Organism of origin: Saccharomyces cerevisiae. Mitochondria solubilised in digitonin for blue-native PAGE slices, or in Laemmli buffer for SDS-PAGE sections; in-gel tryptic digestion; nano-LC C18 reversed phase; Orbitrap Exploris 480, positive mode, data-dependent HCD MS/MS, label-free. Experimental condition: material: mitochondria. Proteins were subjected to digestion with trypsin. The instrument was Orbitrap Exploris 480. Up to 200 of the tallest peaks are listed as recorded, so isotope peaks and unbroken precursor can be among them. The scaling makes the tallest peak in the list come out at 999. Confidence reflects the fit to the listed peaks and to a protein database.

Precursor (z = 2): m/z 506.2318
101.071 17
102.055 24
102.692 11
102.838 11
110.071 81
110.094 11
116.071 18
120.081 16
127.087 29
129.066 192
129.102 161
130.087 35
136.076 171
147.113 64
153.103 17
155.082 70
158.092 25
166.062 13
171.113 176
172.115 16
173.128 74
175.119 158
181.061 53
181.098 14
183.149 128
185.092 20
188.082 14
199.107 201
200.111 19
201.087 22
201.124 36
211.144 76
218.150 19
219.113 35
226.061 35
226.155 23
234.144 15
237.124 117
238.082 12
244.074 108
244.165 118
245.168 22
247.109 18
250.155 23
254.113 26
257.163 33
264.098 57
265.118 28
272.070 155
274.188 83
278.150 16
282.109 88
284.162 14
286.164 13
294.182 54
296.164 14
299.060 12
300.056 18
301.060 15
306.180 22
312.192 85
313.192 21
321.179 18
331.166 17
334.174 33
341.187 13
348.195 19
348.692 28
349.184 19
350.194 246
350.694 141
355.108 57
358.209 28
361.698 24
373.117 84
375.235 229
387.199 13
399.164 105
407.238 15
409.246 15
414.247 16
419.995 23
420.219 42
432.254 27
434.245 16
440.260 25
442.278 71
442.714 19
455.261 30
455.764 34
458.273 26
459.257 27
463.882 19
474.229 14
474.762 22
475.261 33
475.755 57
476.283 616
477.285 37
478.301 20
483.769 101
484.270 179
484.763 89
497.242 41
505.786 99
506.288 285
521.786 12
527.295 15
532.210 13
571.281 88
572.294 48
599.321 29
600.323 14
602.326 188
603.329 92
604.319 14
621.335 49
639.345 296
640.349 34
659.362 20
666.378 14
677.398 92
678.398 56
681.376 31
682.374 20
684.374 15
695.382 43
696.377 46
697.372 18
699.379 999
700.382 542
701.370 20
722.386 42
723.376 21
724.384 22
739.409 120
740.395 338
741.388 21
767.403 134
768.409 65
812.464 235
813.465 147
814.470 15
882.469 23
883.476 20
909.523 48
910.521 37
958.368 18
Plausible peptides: {"(pyro)-QC(cam)TYTTVR": "99%"}
Formula: C42H66N12O15S | Monoisotopic mass: 1010.4491 Da | Mass error: -0.1 ppm | Explained intensity: 25% | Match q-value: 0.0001 | From protein: Mitochondrial dicarboxylate transporter (DIC1, Q06143) | Residues the ladder does not order: Q1-C2
Peaks accounted for: 175.119 y1, 274.188 y2, 375.235 y3, 476.283 y4, 639.345 y5, 740.395 y6, 272.070 b2, 373.117 b3, 158.092 y1-NH3, 257.163 y2-NH3, 358.209 y3-NH3, 458.273 y4-H2O, 459.257 y4-NH3, 621.335 y5-H2O, 722.386 y6-H2O, 361.698 y6-H2O++, 355.108 b3-H2O, 244.074 a2, 101.071 imm(Q), 136.076 imm(Y), 477.285 y4 isotope, 640.349 y5 isotope